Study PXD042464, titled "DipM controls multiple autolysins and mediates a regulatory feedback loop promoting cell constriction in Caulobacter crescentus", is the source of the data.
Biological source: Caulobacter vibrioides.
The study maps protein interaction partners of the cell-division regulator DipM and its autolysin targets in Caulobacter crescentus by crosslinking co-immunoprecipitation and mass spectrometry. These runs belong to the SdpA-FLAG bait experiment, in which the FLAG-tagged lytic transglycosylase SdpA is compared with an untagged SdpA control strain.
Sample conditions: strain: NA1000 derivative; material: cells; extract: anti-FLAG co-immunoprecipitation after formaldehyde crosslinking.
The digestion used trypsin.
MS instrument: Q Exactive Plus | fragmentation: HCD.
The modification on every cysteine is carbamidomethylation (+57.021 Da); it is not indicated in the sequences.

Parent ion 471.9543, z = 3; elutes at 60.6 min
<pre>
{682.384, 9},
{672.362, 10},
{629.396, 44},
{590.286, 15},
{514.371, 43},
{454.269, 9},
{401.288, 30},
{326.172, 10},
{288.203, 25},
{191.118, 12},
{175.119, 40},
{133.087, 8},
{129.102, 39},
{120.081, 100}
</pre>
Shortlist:
* FAKPLDLDLLLR: 0.99
Chemical formula: C67H112N16O17 | Monoisotopic mass: 1412.8391 Da | Precursor error: +1.4 ppm | Bond coverage: 6 of 11 | Source protein: 1-deoxy-D-xylulose-5-phosphate synthase (dxs, B8GXC4) | Species: Caulobacter vibrioides
Matched peaks: 120.081 is F immonium; 175.119 is y1; 191.118 is a2; 288.203 is y2; 326.172 is int. PLD; 401.288 is y3; 454.269 is int. KPLD; 514.371 is y4; 629.396 is y5; 672.362 is b6